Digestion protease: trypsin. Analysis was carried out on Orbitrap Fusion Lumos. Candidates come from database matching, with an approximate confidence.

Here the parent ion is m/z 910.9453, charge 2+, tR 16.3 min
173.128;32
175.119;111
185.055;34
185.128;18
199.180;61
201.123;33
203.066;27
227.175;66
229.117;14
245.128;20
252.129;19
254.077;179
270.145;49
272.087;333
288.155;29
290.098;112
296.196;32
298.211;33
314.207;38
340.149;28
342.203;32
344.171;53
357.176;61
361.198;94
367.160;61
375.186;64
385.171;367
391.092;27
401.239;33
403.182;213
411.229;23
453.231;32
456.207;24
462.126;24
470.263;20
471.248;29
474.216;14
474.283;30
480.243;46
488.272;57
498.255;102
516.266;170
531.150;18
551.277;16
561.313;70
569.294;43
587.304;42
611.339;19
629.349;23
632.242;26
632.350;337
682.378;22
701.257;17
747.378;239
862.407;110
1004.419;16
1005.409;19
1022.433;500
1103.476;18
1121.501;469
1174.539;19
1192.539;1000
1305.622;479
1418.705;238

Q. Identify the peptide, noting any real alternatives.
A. DSSILIAVC[Carbamidomethyl]DDASIWR
Certainty: 0.99

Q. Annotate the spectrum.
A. {"y1": 175.119, "y2": 361.198, "y3": 474.283, "y4": 561.313, "y5": 632.350, "y6": 747.378, "y7": 862.407, "y8": 1022.433, "y9": 1121.501, "y10": 1192.539, "y11": 1305.622, "y12": 1418.705, "b2": 203.066, "b3": 290.098, "b4": 403.182, "b5": 516.266, "b6": 629.349, "y2-NH3": 344.171, "y8-H2O": 1004.419, "y8-NH3": 1005.409, "y10-H2O": 1174.539, "b2-H2O": 185.055, "b3-H2O": 272.087, "b4-H2O": 385.171, "b5-H2O": 498.255, "b6-H2O": 611.339, "b7-H2O": 682.378, "a4": 375.186, "a5": 488.272, "internal-SI-CO": 173.128, "internal-IA": 185.128, "internal-IL-CO": 199.180, "internal-SI": 201.123, "internal-IL": 227.175, "internal-SSI-H2O": 270.145, "internal-SSI": 288.155, "internal-SIL-H2O": 296.196, "internal-LIA": 298.211, "internal-SIL": 314.207, "internal-C[Carbamidomethyl]DD": 391.092, "internal-SSIL": 401.239, "internal-C[Carbamidomethyl]DDA": 462.126}

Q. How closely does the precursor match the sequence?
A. From the calculated m/z, 910.9460, an error of -0.8 ppm follows.